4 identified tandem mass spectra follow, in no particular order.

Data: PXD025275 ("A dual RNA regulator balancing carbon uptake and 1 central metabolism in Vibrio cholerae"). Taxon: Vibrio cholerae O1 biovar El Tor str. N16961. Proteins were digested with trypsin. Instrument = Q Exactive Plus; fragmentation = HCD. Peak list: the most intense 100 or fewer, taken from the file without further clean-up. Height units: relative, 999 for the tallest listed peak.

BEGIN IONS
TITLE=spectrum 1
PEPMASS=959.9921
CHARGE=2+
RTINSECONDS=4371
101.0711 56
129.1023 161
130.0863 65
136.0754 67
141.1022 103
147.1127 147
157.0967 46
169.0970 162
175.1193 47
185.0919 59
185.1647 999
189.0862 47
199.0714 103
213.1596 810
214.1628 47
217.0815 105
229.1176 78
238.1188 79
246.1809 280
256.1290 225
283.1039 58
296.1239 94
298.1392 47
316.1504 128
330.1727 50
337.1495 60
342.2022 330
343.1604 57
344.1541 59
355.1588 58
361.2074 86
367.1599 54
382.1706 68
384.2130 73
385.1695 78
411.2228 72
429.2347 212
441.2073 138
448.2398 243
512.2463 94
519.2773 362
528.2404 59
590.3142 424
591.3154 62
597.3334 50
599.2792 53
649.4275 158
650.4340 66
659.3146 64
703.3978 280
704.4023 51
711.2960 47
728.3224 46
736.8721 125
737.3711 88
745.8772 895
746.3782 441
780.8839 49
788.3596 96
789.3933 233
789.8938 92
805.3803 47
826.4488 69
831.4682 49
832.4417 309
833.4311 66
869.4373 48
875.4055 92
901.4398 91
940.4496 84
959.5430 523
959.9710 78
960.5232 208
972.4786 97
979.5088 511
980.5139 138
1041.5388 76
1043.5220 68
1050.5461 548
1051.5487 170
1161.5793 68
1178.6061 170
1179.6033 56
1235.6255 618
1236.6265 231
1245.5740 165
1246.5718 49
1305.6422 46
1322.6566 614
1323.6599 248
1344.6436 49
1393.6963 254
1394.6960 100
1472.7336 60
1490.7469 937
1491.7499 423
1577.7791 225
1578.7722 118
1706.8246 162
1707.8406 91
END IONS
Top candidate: IVESPASGQAFELAASDVK
Conf.: confident
Protein match: Asparagine--tRNA ligase (asnS, Q9KSF9)
Identified fragments: immonium Q (101.0711) | y1-H2O (129.1023) | y1-NH3 (130.0863) | int PA-CO (141.1022) | y1 (147.1127) | int SP-CO (157.0967) | int PA (169.0970) | int SP (185.0919) | a2 (185.1647) | int ES-CO (189.0862) | int ES-H2O (199.0714) | b2 (213.1596) | b2 13C (214.1628) | int ES (217.0815) | int VE (229.1176) | int SPA-H2O (238.1188) | y2 (246.1809) | int SPA (256.1290) | int VES-H2O (298.1392) | int VES (316.1504) | b3 (342.2022) | int SPAS (343.1604) | int ASGQ (344.1541) | y3 (361.2074) | int ESPA (385.1695) | b4-H2O (411.2228) | b4 (429.2347) | int PASGQ (441.2073) | y4 (448.2398) | int PASGQA (512.2463) | y5 (519.2773) | y6 (590.3142) | y6 13C (591.3154) | y7 (703.3978) | y7 13C (704.4023) | y15-H2O 2+ (736.8721) | y15-H2O 2+ 13C (737.3711) | y15 2+ (745.8772) | y15 2+ 13C (746.3782) | y16-NH3 2+ (780.8839) | y16 2+ (789.3933) | y16 2+ 13C (789.8938) | y8 (832.4417) | b9 (869.4373) | y9 (979.5088) | y9 13C (980.5139) | y10 (1050.5461) | y10 13C (1051.5487) | y11-NH3 (1161.5793) | y11 (1178.6061) | y11 13C (1179.6033) | y12 (1235.6255) | y12 13C (1236.6265) | y13-NH3 (1305.6422) | y13 (1322.6566) | y13 13C (1323.6599) | y14 (1393.6963) | y14 13C (1394.6960) | y15-H2O (1472.7336) | y15 (1490.7469) | y15 13C (1491.7499) | y16 (1577.7791) | y16 13C (1578.7722) | y17 (1706.8246) | y17 13C (1707.8406)

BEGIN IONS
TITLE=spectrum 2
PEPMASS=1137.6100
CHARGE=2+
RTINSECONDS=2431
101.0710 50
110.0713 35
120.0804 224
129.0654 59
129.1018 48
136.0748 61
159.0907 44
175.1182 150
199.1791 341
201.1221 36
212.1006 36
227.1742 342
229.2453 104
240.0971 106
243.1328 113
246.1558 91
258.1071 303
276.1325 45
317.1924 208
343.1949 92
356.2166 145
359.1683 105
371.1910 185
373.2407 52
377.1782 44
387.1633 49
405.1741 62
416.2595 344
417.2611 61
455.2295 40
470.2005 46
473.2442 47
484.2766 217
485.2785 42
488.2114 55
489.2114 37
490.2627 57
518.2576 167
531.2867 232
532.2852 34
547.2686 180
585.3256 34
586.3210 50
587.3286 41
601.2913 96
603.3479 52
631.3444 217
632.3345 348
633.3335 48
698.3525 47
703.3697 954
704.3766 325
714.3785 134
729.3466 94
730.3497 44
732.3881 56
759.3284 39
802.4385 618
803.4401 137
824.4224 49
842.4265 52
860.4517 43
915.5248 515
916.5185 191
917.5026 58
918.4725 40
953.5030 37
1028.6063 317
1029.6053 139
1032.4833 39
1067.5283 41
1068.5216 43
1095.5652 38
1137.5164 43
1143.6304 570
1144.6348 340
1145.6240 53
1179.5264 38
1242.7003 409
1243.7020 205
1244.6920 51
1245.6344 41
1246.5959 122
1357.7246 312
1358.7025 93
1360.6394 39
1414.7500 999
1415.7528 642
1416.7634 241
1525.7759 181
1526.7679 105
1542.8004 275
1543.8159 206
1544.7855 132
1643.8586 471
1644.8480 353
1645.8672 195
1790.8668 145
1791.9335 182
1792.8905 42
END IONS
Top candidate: ILEQFTQGDVDILVATDVAAR
Conf.: fairly confident
Protein match: ATP-dependent RNA helicase RhlB (rhlB, Q9KV52)
Identified fragments: immonium Q (101.0710) | immonium F (120.0804) | y1 (175.1182) | a2 (199.1791) | b2 (227.1742) | int EQ-H2O (240.0971) | int LE (243.1328) | y2 (246.1558) | int EQ (258.1071) | int QF (276.1325) | y3 (317.1924) | b3 (356.2166) | int QFT-H2O (359.1683) | int LEQ (371.1910) | int QFT (377.1782) | int EQF-H2O (387.1633) | int EQF (405.1741) | y4 (416.2595) | y4 13C (417.2611) | b4 (484.2766) | b4 13C (485.2785) | int LEQF (518.2576) | y5 (531.2867) | y5 13C (532.2852) | a5 (603.3479) | b5 (631.3444) | y6 (632.3345) | y6 13C (633.3335) | y7 (703.3697) | y7 13C (704.3766) | b6-H2O (714.3785) | b6 (732.3881) | y8 (802.4385) | y8 13C (803.4401) | b7 (860.4517) | y9 (915.5248) | y10 (1028.6063) | y10 13C (1029.6053) | y11 (1143.6304) | y11 13C (1144.6348) | y12 (1242.7003) | y12 13C (1243.7020) | b11 (1246.5959) | y13 (1357.7246) | y14 (1414.7500) | y14 13C (1415.7528) | y14 13C2 (1416.7634) | y15-NH3 (1525.7759) | y15-NH3 13C (1526.7679) | y15 (1542.8004) | y15 13C (1543.8159) | y16 (1643.8586) | y16 13C (1644.8480)

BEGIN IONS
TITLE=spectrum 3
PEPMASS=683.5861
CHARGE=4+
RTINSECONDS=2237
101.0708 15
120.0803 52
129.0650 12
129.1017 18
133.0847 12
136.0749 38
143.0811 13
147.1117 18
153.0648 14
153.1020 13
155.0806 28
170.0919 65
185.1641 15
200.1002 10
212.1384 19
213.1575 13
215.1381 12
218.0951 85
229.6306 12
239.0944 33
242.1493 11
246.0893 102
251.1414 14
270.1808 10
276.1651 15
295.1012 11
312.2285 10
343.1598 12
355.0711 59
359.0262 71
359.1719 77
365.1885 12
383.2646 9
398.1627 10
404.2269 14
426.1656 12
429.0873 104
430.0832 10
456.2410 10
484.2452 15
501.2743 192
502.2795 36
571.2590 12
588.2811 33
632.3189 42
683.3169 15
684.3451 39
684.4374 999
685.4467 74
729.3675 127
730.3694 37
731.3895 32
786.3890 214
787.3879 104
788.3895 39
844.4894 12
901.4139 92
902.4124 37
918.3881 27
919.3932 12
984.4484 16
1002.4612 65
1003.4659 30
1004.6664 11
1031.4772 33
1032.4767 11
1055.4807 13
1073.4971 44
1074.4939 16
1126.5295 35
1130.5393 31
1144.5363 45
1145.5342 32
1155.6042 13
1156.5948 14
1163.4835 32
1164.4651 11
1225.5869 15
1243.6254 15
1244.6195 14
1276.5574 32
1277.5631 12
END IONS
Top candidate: NMITGAAQM[+15.9949]DGGILVVAATDGPMPQTR
Conf.: confident
Protein match: Elongation factor Tu-B (tufB, Q9KUZ6)
Identified fragments: immonium Q (101.0708) | int GA (129.0650) | int AA (143.0811) | int GP (155.0806) | int LV-CO (185.1641) | int AQ (200.1002) | int LV (213.1575) | int IT (215.1381) | a2 (218.0951) | int VAA (242.1493) | b2 (246.0893) | y4 2+ (251.1414) | int VVA (270.1808) | y2 (276.1651) | int LVV (312.2285) | int DGGI (343.1598) | b3 (359.1719) | y6 2+ (365.1885) | int GILV (383.2646) | y3 (404.2269) | y4-NH3 (484.2452) | y4 (501.2743) | y4 13C (502.2795) | b6-NH3 (571.2590) | b6 (588.2811) | y5 (632.3189) | y6 (729.3675) | y6 13C (730.3694) | y7 (786.3890) | y7 13C (787.3879) | y7 13C2 (788.3895) | y8 (901.4139) | y8 13C (902.4124) | y9-H2O (984.4484) | y9 (1002.4612) | y9 13C (1003.4659) | y10-H2O (1055.4807) | y10 (1073.4971) | y10 13C (1074.4939) | y11-H2O (1126.5295) | y11 (1144.5363) | y11 13C (1145.5342) | b12 (1163.4835) | y12-H2O (1225.5869) | b13 (1276.5574) | b13 13C (1277.5631)

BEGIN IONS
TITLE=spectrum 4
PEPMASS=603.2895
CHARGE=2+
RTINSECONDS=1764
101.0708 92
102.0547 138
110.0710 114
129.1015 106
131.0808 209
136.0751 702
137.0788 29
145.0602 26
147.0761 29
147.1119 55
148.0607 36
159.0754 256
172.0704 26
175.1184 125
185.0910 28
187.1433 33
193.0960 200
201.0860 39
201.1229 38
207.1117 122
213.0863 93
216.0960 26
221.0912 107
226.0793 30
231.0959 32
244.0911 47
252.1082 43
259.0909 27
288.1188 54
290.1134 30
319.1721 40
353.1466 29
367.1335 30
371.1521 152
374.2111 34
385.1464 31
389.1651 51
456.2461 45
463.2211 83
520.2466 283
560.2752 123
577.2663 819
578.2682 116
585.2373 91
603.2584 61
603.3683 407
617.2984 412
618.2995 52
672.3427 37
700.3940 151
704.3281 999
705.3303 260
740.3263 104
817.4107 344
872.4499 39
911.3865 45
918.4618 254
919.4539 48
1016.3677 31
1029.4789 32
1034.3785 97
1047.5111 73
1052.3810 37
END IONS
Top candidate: SAETLSGGEAQR
Conf.: confident
Protein match: UvrABC system protein A (uvrA, Q9KUW5)
Identified fragments: immonium Q (101.0708) | immonium E (102.0547) | a2 (131.0808) | int SG (145.0602) | b2 (159.0754) | y1 (175.1184) | int AE (201.0860) | int LS (201.1229) | int ET-H2O (213.0863) | int GGE-H2O (226.0793) | int ET (231.0959) | int GGE (244.0911) | b3 (288.1188) | b4-H2O (371.1521) | y3 (374.2111) | b4 (389.1651) | y5 (560.2752) | y6 (617.2984) | y6 13C (618.2995) | y7 (704.3281) | y7 13C (705.3303) | y8 (817.4107) | y9 (918.4618) | y10-H2O (1029.4789) | y10 (1047.5111)